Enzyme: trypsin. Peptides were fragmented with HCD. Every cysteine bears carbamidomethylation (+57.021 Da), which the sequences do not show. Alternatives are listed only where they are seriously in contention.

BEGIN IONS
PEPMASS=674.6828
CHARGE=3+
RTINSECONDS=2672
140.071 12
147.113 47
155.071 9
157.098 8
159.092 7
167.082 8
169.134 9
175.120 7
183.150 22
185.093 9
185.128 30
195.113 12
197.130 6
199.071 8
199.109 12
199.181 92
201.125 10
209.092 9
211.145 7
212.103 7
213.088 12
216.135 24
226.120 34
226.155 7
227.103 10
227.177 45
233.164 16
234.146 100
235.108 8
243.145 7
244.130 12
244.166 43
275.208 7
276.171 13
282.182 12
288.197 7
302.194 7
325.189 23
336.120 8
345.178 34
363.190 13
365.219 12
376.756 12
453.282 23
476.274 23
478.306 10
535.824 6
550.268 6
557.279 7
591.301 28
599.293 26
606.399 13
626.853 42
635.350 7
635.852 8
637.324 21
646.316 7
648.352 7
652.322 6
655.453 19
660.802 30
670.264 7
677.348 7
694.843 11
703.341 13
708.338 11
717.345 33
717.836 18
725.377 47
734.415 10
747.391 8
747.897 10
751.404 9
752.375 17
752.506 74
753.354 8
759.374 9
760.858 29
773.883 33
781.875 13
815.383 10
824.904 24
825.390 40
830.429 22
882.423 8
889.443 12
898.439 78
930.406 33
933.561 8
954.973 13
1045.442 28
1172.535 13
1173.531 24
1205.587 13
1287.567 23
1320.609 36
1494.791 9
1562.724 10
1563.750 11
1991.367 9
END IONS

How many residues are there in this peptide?
Length: 16 residues.

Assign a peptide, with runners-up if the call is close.
ILFKDKDRNWDDIESK
How sure: confident, 99%

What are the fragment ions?
ion	m/z
y_1	147.113
imm W	159.092
a_2	199.181
y_2-H2O	216.135
b_2	227.177
y_2	234.146
y_3-H2O	345.178
y_3	363.190
y_4	476.274
y_13^3+	550.268
y_5	591.301
y_14^3+	599.293
y_11^2+	703.341
y_12^2+	760.858
b_12^2+	773.883
y_13^2+	824.904
b_13^2+	830.429
y_14^2+	898.439
y_15^2+	954.973